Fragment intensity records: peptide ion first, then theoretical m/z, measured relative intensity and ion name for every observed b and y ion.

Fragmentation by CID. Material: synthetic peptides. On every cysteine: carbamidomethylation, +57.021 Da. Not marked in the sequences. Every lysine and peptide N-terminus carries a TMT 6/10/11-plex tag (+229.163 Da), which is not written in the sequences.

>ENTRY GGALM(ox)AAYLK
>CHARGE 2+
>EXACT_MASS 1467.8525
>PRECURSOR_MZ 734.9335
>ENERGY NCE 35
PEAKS
pk 287.19 111 b1
pk 344.21 74 b2
pk 376.28 999 y1
pk 415.25 407 b3
pk 489.36 925 y2
pk 528.33 592 b4
pk 652.42 703 y3
pk 675.37 444 b5
pk 723.46 444 y4
pk 746.41 185 b6
pk 794.50 592 y5
pk 817.44 481 b7
pk 941.53 370 y6
pk 980.51 518 b8
pk 1054.62 148 y7
pk 1093.59 703 b9
pk 1125.65 37 y8
pk 1182.68 74 y9

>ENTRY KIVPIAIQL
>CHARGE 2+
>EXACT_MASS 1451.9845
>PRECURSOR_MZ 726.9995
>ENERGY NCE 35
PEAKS
pk 260.16 20 y2
pk 373.24 10 y3
pk 448.82 10 b4 2+
pk 505.36 100 b5 2+
pk 540.88 420 b6 2+
pk 587.43 20 b1
pk 597.42 500 b7 2+
pk 654.42 90 y6
pk 661.45 999 b8 2+
pk 700.51 30 b2
pk 799.58 190 b3
pk 1009.72 60 b5
pk 1080.75 90 b6
pk 1193.84 170 b7

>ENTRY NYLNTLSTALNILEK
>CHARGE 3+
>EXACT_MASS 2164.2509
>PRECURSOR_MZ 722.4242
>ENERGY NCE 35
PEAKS
pk 376.28 551 y1
pk 423.27 17 y5 2+
pk 479.81 34 y6 2+
pk 505.32 878 y2
pk 507.28 34 b2
pk 515.33 17 y7 2+
pk 565.85 69 y8 2+
pk 609.37 121 y9 2+
pk 618.40 999 y3
pk 620.36 103 b3
pk 665.91 138 y10 2+
pk 731.49 121 y4
pk 734.40 34 b4
pk 773.46 121 y12 2+
pk 830.00 69 y13 2+
pk 835.45 69 b5
pk 845.53 258 y5
pk 911.53 34 y14 2+
pk 948.54 155 b6
pk 958.61 121 y6
pk 1029.65 34 y7
pk 1035.57 34 b7
pk 1136.61 52 b8
pk 1207.65 52 b9
pk 1217.73 17 y9
pk 1320.74 34 b10